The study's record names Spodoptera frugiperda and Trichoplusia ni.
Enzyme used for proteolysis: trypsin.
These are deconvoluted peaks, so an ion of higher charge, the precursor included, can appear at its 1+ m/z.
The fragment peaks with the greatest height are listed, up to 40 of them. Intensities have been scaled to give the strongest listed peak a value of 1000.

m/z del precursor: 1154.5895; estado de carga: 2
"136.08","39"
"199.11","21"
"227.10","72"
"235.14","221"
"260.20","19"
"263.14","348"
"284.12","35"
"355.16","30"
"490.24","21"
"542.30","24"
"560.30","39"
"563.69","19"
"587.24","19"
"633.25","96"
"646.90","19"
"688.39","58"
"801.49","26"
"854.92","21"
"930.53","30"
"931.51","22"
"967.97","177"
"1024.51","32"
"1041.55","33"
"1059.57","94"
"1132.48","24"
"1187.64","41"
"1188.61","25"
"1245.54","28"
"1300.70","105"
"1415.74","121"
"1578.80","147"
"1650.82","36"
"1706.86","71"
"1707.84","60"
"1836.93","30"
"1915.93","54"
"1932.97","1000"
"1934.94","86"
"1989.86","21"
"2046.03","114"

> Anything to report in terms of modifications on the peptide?
No reportable modification.

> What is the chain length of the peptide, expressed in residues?
Number of residues: 20.

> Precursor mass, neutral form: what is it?
In daltons, 2307.164, from (m/z − 1.00728) × 2.

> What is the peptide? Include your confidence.
VYLPEGAYDLQEEIKNDAIK
Certainty: confident, 99%

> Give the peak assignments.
{"136.08": "Imm-Y", "199.11": "int. PE-CO", "227.10": "int. PE", "235.14": "a2+", "260.20": "y2+", "263.14": "b2+", "284.12": "int. PEG", "355.16": "int. PEGA", "542.30": "y5-H2O+", "560.30": "y5+", "633.25": "int. PEGAYD", "688.39": "y6+", "801.49": "y7+", "930.53": "y8+", "1041.55": "y9-H2O+", "1059.57": "y9+", "1187.64": "y10+", "1300.70": "y11+", "1415.74": "y12+", "1578.80": "y13+", "1706.86": "y15+", "1915.93": "y17-NH3+", "1932.97": "y17+", "2046.03": "y18+"}